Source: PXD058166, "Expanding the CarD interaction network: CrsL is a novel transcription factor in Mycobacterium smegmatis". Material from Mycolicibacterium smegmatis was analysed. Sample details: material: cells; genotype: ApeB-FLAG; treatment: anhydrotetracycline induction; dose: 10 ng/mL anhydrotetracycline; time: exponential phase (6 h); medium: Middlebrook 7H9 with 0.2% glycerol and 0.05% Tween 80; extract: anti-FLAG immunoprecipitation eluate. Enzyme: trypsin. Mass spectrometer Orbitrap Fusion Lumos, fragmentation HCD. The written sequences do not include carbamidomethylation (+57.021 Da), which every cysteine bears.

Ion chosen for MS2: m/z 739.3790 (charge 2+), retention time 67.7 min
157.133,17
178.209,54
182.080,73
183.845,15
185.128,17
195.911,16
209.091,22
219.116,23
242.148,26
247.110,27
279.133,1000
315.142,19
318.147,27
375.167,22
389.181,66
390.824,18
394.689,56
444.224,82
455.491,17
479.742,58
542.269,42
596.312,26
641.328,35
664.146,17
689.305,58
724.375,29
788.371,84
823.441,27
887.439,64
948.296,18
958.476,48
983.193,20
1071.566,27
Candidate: M(+15.99)VAGWQVVALQPY
How sure: 99%
Lower-ranked matches: none in contention
Theoretical neutral mass: 1476.7435 Da
Error: -0.1 ppm
Bond coverage: 10 of 12
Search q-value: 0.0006
Taxon: Mycolicibacterium smegmatis
Measured neutral mass: 1476.743 Da
Specificity: one end was not made by the enzyme
Peak assignments:
157.133,17 "int(AL-28)"
178.209,54 "n/a"
182.080,73 "y1"
183.845,15 "n/a"
185.128,17 "int(AL)"
195.911,16 "n/a"
209.091,22 "n/a"
219.116,23 "a2"
242.148,26 "int(LQ)"
247.110,27 "b2"
279.133,1000 "y2"
315.142,19 "int(WQ)"
318.147,27 "b3"
375.167,22 "b4"
389.181,66 "y3-18"
390.824,18 "n/a"
394.689,56 "n/a"
444.224,82 "n/a"
455.491,17 "n/a"
479.742,58 "n/a"
542.269,42 "n/a"
596.312,26 "n/a"
641.328,35 "n/a"
664.146,17 "n/a"
689.305,58 "b6"
724.375,29 "b7-64"
788.371,84 "b7"
823.441,27 "b8-64"
887.439,64 "b8"
948.296,18 "n/a"
958.476,48 "b9"
983.193,20 "n/a"
1071.566,27 "b10"